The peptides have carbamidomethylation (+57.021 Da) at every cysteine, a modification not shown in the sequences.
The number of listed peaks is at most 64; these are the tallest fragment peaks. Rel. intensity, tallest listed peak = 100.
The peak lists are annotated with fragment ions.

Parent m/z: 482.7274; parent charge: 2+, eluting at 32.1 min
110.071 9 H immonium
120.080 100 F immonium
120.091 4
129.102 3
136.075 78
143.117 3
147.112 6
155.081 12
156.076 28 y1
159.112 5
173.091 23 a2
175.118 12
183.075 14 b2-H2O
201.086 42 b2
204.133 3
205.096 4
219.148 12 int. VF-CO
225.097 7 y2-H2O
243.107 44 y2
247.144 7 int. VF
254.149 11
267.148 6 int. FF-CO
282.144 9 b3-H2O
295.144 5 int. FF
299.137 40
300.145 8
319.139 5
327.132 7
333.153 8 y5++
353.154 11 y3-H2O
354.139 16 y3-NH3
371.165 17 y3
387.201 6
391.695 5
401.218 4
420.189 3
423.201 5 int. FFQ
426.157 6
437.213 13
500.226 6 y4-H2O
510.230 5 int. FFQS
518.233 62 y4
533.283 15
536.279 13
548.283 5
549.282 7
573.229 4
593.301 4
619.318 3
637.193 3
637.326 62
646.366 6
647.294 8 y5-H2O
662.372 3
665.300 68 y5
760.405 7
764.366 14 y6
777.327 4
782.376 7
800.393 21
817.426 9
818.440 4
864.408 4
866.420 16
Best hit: EAVFFQSH, 99%
Modifications: none
Calculated mass: 963.4450 Da
Backbone bonds with an ion: 6 of 7
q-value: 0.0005
Protein match: DNA-directed RNA polymerase II subunit RPB9 (POLR2I, P36954)
Observed mass: 963.440 Da
Termini: one end was not made by the enzyme

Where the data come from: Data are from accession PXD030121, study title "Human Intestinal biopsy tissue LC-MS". The biological material was derived from Homo sapiens. Sample details: material: colon biopsy tissue; clinical group: severe ulcerative colitis; treatment: none (no infliximab history). The peptides come from proteins digested with trypsin. The instrument was Orbitrap Exploris 480, and the fragmentation method was HCD.